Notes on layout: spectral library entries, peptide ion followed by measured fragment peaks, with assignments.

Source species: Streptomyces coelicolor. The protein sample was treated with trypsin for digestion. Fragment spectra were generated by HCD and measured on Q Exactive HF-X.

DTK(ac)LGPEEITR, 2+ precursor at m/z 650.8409
101.071	1	?
101.608	2	?
102.055	1	immonium E
110.072	6	?
120.081	2	?
126.091	73	immonium K(ac)-NH3
127.086	2	?
129.102	5	?
136.076	3	?
143.118	18	immonium K(ac)
144.066	2	?
147.113	2	?
158.092	1	y1-NH3
171.113	1	int(LG)
175.119	8	y1
185.164	1	?
189.086	5	a2
199.071	3	b2-H2O
200.341	1	?
201.123	2	?
204.134	1	?
216.098	4	?
217.082	3	b2
228.134	4	?
235.119	2	?
243.133	2	int(EI)
244.165	3	int(TK(ac)-CO)
256.129	2	?
256.201	11	int(K(ac)L-CO)
272.159	4	int(TK(ac))
276.166	4	y2
282.144	3	?
284.197	4	int(K(ac)L)
303.177	3	?
325.150	3	?
341.218	2	int(K(ac)LG)
343.160	5	?
351.164	3	?
356.144	1	int(PEE)
359.028	5	?
369.175	43	b3-H2O
372.699	2	y6++
375.167	1	?
387.187	36	b3
389.250	5	y3
413.166	2	int(GPEE)
426.235	2	?
500.274	3	b4
518.293	5	y4
526.247	1	?
539.281	1	b5-H2O
542.800	2	y9++
557.297	1	b5
590.316	2	?
619.318	1	?
744.387	27	y6
783.396	2	?
784.384	4	y7-NH3
801.409	100	y7
897.473	2	y8-NH3
914.493	45	y8
924.480	2	?
927.462	6	?
1084.599	5	y9
Confidence in the match: high, 99%

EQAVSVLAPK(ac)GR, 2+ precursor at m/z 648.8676
101.071	11	immonium Q
102.055	10	a1
110.072	34	?
120.081	14	?
126.091	59	immonium K(ac)-NH3
127.086	37	?
129.066	21	?
129.102	65	?
130.086	7	?
136.076	27	?
141.102	9	?
143.118	16	immonium K(ac)
147.076	11	?
147.113	13	?
161.092	5	?
171.113	7	int(AV)
175.119	28	y1
187.107	6	int(VS)
199.180	28	?
200.102	7	int(QA)
212.102	6	?
227.175	5	?
228.134	5	int(K(ac)G)
230.112	6	a2
237.123	6	?
240.097	50	b2-H2O
240.133	7	int(AVS-H2O)
241.081	5	b2-NH3
242.185	14	?
247.108	8	?
258.107	27	b2
258.143	10	int(AVS)
268.166	7	int(PK(ac))
272.171	22	?
283.140	10	?
311.134	68	b3-H2O
323.170	6	?
329.145	30	b3
340.198	6	?
345.223	5	?
382.209	14	?
410.202	13	b4-H2O
479.223	10	?
482.272	14	y4-NH3
497.236	12	b5-H2O
499.299	49	y4
570.336	46	y5
604.829	7	?
613.346	7	?
683.420	65	y6
717.367	5	?
759.394	6	?
780.407	5	?
782.492	24	y7
788.416	7	?
813.356	7	?
851.413	6	?
852.408	9	?
869.522	100	y8
957.533	12	?
968.592	23	y9
998.481	15	?
1007.534	8	?
1039.630	27	y10
Confidence in the match: high, 99%

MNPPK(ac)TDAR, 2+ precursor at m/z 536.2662
101.071	2	?
104.053	23	immonium M
110.072	15	?
112.087	2	immonium R-NH3
115.087	2	?
120.081	2	?
125.071	2	?
126.055	2	?
126.091	29	immonium K(ac)-NH3
127.086	2	?
129.102	10	?
130.086	2	?
136.075	5	?
143.118	2	immonium K(ac)
147.113	2	?
149.045	10	?
156.077	3	?
158.092	2	y1-NH3
167.055	24	?
173.092	2	?
175.119	15	y1
197.103	2	?
199.108	2	?
201.069	10	?
215.114	2	?
218.095	3	a2
221.084	3	?
223.064	6	?
229.064	8	b2-NH3
239.094	8	?
246.091	14	b2
246.156	44	y2
268.166	2	int(PK(ac))
272.171	7	?
281.051	12	?
289.161	2	?
299.061	100	?
344.976	10	?
356.658	2	?
359.028	13	?
365.197	19	y6++
365.662	4	?
365.707	5	?
369.151	2	?
399.210	2	?
413.724	64	y7++
415.036	30	?
449.708	2	?
453.719	2	?
462.230	4	y4
484.238	5	int(PK(ac)TD)
503.108	3	?
530.248	2	?
561.301	5	?
581.292	22	int(PPK(ac)TD)
632.338	4	y5
670.338	2	?
674.391	4	?
675.384	2	?
729.390	25	y6
808.427	2	y7-H2O
809.423	2	?
826.441	38	y7
951.454	3	?
Confidence in the match: high, 99%

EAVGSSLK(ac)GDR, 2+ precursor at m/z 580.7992
101.071	4	?
102.055	5	a1
110.072	11	?
112.087	2	immonium R-NH3
126.091	23	immonium K(ac)-NH3
127.086	2	?
129.102	9	int(VG-CO)
130.086	2	?
136.076	8	?
143.118	7	immonium K(ac)
145.060	3	int(GS)
147.113	3	?
155.081	11	?
157.097	6	int(VG)
158.092	2	y1-NH3
171.113	2	int(AV)
171.149	4	?
173.092	31	a2
173.128	2	int(SL-CO)
175.119	24	y1
183.076	16	b2-H2O
185.165	6	?
187.144	4	?
199.144	4	?
201.087	54	b2
201.122	2	int(SL)
213.159	2	?
214.081	2	?
215.138	2	?
226.118	2	int(VGS-H2O)
228.133	2	int(K(ac)G)
244.130	3	int(VGS)
254.149	13	?
282.144	16	b3-H2O
290.145	2	y2
300.156	3	b3
315.681	3	y5++
327.166	2	?
339.166	9	b4-H2O
345.217	3	?
347.167	29	y3
349.148	3	?
350.192	2	y6-H2O++
393.709	3	y7-H2O++
408.187	3	?
422.220	5	y8-H2O++
426.195	3	b5-H2O
471.754	3	y9-H2O++
477.206	3	?
480.757	2	y9++
500.246	2	y4-NH3
517.273	25	y4
571.790	2	parent-H2O++
630.356	16	y5
685.362	3	?
717.389	30	y6
768.400	3	?
786.406	3	y7-H2O
804.421	28	y7
825.419	2	?
843.429	8	y8-H2O
861.442	100	y8
890.416	3	?
960.510	24	y9
Confidence in the match: high, 99%

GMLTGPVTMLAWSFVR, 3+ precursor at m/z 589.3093
104.053	42	immonium M
107.967	8	?
110.072	17	?
113.071	63	?
120.081	23	immonium F
126.091	17	?
127.087	10	int(GP-CO)
129.102	17	?
130.065	27	?
133.085	29	?
135.002	5	?
136.076	16	?
140.144	15	?
145.217	5	?
155.081	16	int(GP)
157.096	8	?
159.091	54	immonium W
161.074	52	a2
163.111	11	?
169.133	24	int(PV-CO)
175.118	39	y1
177.113	6	?
185.166	5	?
187.088	10	?
187.145	6	int(LT-CO)
189.069	48	b2
197.128	6	int(PV)
199.178	6	?
213.707	6	?
215.139	13	int(LT)
248.180	12	?
254.150	7	int(GPV)
257.160	7	y2-NH3
266.189	7	?
274.187	6	y2
280.165	12	?
283.216	6	?
294.184	12	?
301.994	11	?
302.151	7	b3
310.212	8	?
311.212	10	?
327.202	11	?
339.174	11	y5-NH3++
403.204	6	b4
421.255	22	y3
508.286	68	y4
534.012	6	?
547.309	10	?
677.327	9	?
682.361	7	y12++
694.366	74	y5
695.850	6	?
700.370	7	?
721.372	8	?
739.382	8	b8-H2O
753.500	11	?
754.499	24	?
757.366	7	?
765.404	100	y6
870.423	10	b9-H2O
878.484	38	y7
1009.526	16	y8
1110.582	24	y9
Confidence in the match: high, 99%

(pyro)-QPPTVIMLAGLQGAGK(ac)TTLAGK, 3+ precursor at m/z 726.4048
101.071	20	immonium Q
107.967	9	?
110.071	11	?
120.081	24	?
126.091	33	immonium K(ac)-NH3
129.102	18	y1-H2O
133.086	20	?
136.075	23	?
143.117	10	immonium K(ac)
147.113	14	y1
163.111	22	?
169.133	10	?
171.113	36	int(GL)
175.119	9	?
181.097	100	a2
199.107	21	int(PT)
201.123	10	int(TV)
204.134	50	y2
209.092	44	b2
217.136	22	int(IM-CO)
226.155	8	?
228.134	8	int(GK(ac))
242.149	20	int(LQ)
245.131	29	int(IM)
252.171	10	?
270.180	18	?
275.171	39	y3
280.164	19	int(PTV-H2O)
298.176	13	int(PTV)
299.173	13	int(GLQ)
358.215	13	int(IML)
370.208	9	int(AGLQ)
373.189	10	int(MLAG)
388.254	14	y4
389.181	57	b4-H2O
407.191	19	b4
411.262	11	int(PTVI)
458.279	9	?
460.255	22	?
478.267	15	a5
486.273	15	?
488.249	80	b5-H2O
489.308	12	?
506.261	50	b5
528.294	15	y11-H2O++
542.299	10	int(PTVIM)
590.351	39	y6
614.337	8	?
619.345	37	b6
655.379	8	int(PTVIML)
750.384	19	b7
760.448	9	y7
783.443	15	?
817.476	54	y8
863.471	10	b8
888.513	19	y9
934.506	8	b9
945.535	95	y10
947.530	8	?
1056.571	25	y11-NH3
1073.593	22	y11
1074.582	10	?
1243.697	19	y13
1314.746	10	y14
Confidence in the match: high, 99%